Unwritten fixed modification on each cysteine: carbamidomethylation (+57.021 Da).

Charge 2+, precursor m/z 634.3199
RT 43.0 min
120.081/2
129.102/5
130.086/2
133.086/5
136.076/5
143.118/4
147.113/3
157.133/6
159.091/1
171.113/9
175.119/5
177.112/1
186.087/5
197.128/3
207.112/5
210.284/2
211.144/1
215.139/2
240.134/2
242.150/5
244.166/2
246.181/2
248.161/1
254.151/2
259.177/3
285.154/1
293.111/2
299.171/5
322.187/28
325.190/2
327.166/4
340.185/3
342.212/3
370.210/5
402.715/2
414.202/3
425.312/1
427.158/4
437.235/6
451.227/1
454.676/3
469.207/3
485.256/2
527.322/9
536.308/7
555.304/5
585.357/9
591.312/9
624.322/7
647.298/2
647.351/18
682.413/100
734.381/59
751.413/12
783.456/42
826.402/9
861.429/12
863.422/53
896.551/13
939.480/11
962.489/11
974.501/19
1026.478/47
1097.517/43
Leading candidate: VAAYESPLDFR
Probability correct: 99%
Molecular formula: C58H86N14O18 | Matched intensity: 43% | Bonds covered: 7 of 10 | Protein's organism: Chlamydomonas reinhardtii | Precursor neutral mass: 1266.625 Da | Residues whose order the peaks leave open: V1-A2, P7-D9
Fragment annotation:
175.12  y1 +R
322.19  y2 +F
647.35  y5 +PLD
734.38  y6 +S
863.42  y7 +E
1026.48  y8 +Y
1097.52  y9 +A
171.11  b2 +VA
242.15  b3 +A
143.12  a2
211.14  int PL
293.11  int YE
120.08  Imm-F
136.08  Imm-Y
Probable co-eluting peptide: ALGQLTPPEIVK [z=2] - y1 147.11, y2 246.18, b4 370.21, y5 585.36, y6 682.41, y7 783.46

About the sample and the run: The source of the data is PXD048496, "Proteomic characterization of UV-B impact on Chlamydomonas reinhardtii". In terms of species, the sample is from Chlamydomonas reinhardtii. Recorded for this sample: material: cells, membrane-enriched pellet; treatment: UV-B; time: 16 h; medium: High Salt Medium. The proteins underwent trypsin digestion. Instrument of acquisition: Q Exactive HF.